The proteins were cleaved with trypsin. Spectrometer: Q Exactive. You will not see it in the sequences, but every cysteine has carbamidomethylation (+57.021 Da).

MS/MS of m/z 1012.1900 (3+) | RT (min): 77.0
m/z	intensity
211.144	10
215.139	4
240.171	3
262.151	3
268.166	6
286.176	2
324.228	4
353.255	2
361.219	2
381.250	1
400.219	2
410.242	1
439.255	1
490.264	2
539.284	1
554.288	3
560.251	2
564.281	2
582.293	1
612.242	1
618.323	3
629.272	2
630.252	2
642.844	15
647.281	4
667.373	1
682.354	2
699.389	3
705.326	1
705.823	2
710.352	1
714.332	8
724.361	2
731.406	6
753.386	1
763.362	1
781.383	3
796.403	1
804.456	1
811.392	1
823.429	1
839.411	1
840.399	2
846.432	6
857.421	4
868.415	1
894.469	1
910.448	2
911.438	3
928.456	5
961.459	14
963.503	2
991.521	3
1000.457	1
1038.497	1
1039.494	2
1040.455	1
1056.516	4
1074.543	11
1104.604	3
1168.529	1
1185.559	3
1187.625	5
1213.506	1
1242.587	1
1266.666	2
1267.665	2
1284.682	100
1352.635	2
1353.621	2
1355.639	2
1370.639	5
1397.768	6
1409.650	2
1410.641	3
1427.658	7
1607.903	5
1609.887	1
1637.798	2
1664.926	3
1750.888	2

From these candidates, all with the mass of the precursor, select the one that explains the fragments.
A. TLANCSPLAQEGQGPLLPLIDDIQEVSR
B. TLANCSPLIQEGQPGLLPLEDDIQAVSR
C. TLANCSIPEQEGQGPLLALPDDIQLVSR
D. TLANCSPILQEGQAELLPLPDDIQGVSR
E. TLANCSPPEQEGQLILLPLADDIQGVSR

(A)

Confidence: confident
Annotated peaks: 262.15 is y_2+, 361.22 is y_3+, 490.26 is y_4+, 618.32 is y_5+, 731.41 is y_6+, 846.43 is y_7+, 961.46 is y_8+, 1074.54 is y_9+, 1187.63 is y_10+, 1284.68 is y_11+, 642.84 is y_11++, 1397.77 is y_12+, 699.39 is y_12++, 1607.90 is y_14+, 804.46 is y_14++, 1664.93 is y_15+, 215.14 is b_2+, 286.18 is b_3+, 400.22 is b_4+, 560.25 is b_5+, 647.28 is b_6+, 857.42 is b_8+, 928.46 is b_9+, 1056.52 is b_10+, 1185.56 is b_11+, 1242.59 is b_12+, 1370.64 is b_13+, 1427.66 is b_14+, 1637.80 is b_16+, 1750.89 is b_17+, 1266.67 is y_11-H2O+, 1267.67 is y_11-NH3+, 268.17 is b_3-H2O+, 629.27 is b_6-H2O+, 630.25 is b_6-NH3+, 839.41 is b_8-H2O+, 840.40 is b_8-NH3+, 910.45 is b_9-H2O+, 911.44 is b_9-NH3+, 1038.50 is b_10-H2O+, 1039.49 is b_10-NH3+, 1168.53 is b_11-NH3+, 1352.64 is b_13-H2O+, 1353.62 is b_13-NH3+, 1409.65 is b_14-H2O+, 1410.64 is b_14-NH3+, 211.14 is int(PL), 324.23 is int(PLL), 381.25 is int(GPLL), 410.24 is int(PLAQ), 439.26 is int(PLID), 539.28 is int(PLAQE), 554.29 is int(PLIDD), 667.37 is int(PLIDDI)